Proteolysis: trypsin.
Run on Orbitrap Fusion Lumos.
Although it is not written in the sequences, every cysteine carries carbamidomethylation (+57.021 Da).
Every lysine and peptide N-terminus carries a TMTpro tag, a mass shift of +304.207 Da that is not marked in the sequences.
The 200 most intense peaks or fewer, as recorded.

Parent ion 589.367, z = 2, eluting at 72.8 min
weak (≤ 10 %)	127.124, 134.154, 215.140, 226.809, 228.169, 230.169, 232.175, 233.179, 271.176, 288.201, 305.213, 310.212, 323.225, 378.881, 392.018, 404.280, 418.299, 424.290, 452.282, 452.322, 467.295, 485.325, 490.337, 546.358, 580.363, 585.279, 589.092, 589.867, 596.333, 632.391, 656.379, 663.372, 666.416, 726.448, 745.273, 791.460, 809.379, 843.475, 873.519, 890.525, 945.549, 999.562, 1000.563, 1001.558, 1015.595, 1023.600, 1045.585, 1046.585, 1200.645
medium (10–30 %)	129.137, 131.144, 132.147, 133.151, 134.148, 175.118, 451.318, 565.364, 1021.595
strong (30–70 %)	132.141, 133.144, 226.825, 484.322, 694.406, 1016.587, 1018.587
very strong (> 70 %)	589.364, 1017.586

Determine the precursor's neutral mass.
The value is 1176.719 Da, the product of (m/z − 1.00728) and 2.

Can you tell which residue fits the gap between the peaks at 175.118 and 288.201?
A gap of 113.083 fits leucine or isoleucine (L/I), residue mass 113.084.

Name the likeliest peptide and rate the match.
FIEPVLR 0.99

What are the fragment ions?
175.118 (y1 +R), 288.201 (y2 +L), 484.322 (y4 +PV), 726.448 (y6 +IE), 452.282 (b1 +F), 565.364 (b2 +I), 694.406 (b3 +E), 791.460 (b4 +P), 890.525 (b5 +V), 271.176 (y2-17), 467.295 (y4-17), 596.333 (y5-17), 424.290 (a1), 666.416 (a3), 580.363 (parent-18^2), 589.364 (parent^2), 310.212 (int PVL), 305.213 (tag ion), 127.124 (tag reporter), 129.137 (tag reporter), 131.144 (tag reporter), 132.141 (tag reporter), 132.147 (tag reporter), 133.144 (tag reporter), 133.151 (tag reporter), 134.148 (tag reporter), 134.154 (tag reporter), 485.325 (y4 isotope), 589.867 (parent^2 isotope)